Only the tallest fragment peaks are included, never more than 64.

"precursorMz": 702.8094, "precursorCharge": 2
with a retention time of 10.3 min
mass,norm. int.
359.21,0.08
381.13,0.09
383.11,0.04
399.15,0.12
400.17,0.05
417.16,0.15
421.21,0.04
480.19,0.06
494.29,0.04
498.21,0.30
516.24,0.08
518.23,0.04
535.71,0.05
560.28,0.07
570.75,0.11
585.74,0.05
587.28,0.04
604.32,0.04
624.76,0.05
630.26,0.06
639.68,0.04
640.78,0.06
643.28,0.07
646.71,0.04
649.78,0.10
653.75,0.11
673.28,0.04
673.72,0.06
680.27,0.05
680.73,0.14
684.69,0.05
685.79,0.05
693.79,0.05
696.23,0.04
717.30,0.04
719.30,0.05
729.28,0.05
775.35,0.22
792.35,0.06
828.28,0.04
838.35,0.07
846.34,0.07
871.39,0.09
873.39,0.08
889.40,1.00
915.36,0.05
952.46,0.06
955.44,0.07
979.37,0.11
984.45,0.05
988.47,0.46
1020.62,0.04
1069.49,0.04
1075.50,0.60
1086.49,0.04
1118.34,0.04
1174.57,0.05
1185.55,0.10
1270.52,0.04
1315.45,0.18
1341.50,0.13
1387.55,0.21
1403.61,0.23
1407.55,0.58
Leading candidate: DDVSVNSESNPNK
P(correct): 99%
Mods: none
Formula: C55H89N17O26
Precursor error: -8.7 ppm
Matched intensity: 45%
From protein: RGS-domain-containing protein (PDIGIT_LOCUS11342, A0A9W4ULK9)
Stretches of unproven order: S9-K13
Peak assignments: b4-H2O (399.15), b4 (417.16), b5-H2O (498.21), b5 (516.24), b6 (630.26), b7 (717.30), y7 (775.35), b8 (846.34), y8-H2O (871.39), y8 (889.40), b9-H2O (915.36), y9 (988.47), y10 (1075.50), y11 (1174.57)

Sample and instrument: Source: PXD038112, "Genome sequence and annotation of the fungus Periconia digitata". organism=Periconia digitata. Proteomic data were generated to support genome annotation of the fungus Periconia digitata, grown in several liquid media. Mycelium proteins were extracted sequentially with different buffers and analysed by LC-MS/MS. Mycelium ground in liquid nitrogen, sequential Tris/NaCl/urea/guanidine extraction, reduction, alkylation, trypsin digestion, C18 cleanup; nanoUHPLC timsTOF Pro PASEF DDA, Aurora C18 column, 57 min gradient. Sample conditions: strain: Y3 (CNCM I-4278); material: mycelium. Cleavage enzyme: trypsin. Instrument used: timsTOF Pro.